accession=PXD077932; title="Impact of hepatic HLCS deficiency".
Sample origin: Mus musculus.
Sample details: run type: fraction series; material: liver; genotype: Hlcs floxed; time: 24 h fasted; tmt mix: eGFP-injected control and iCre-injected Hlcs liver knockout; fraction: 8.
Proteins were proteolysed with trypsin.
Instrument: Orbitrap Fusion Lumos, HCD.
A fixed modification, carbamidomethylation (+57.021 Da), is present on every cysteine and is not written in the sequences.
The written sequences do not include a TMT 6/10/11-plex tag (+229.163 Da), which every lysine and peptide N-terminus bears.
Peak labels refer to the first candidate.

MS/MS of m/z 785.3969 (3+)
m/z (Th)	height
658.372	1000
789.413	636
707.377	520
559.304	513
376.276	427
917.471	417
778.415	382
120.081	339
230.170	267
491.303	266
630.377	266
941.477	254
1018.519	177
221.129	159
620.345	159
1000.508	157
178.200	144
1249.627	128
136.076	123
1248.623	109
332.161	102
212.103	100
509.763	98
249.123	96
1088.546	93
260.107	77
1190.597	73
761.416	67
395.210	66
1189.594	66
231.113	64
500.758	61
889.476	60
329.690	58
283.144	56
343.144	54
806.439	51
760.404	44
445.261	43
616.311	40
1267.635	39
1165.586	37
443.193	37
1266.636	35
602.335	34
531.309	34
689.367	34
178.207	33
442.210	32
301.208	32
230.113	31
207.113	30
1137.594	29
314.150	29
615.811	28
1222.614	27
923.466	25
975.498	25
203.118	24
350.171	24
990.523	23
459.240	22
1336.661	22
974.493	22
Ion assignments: y1 = 376.276, y2 = 491.303, y3 = 620.345, y4 = 707.377, y5 = 778.415, y6 = 941.477, y7 = 1088.546, y8 = 1189.594, y9 = 1336.661, b1 = 301.208, b3 = 445.261, b4 = 559.304, b5 = 658.372, b6 = 789.413, b7 = 917.471, b8 = 1018.519, b9 = 1165.586, b10 = 1266.636, y3-H2O = 602.335, y4-H2O = 689.367, y5-H2O = 760.404, y6-H2O = 923.466, b8-H2O = 1000.508, b10-H2O = 1248.623, a4 = 531.309, a5 = 630.377, a6 = 761.416, a7 = 889.476, a8 = 990.523, a9 = 1137.594, internal QT-H2O = 212.103, internal TF-CO = 221.129, internal QT = 230.113, internal TF-H2O = 231.113, internal TF = 249.123, internal MQ = 260.107, internal TFT-H2O = 332.161, internal TFT = 350.171, imm. F = 120.081, imm. Y = 136.076, tag ion = 230.170, y8 isotope = 1190.597, b10-H2O isotope = 1249.627, b10 isotope = 1267.635
Top candidate: AGSNVMQTFTFYASEDK (99%)
Modified residues: only the fixed ones
Elemental formula: C99[13C]8H162N22[15N]2O33S
Calculated monoisotopic mass: 2353.1666 Da
Intensity explained: 89%
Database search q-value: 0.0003
Precursor neutral mass: 2353.169 Da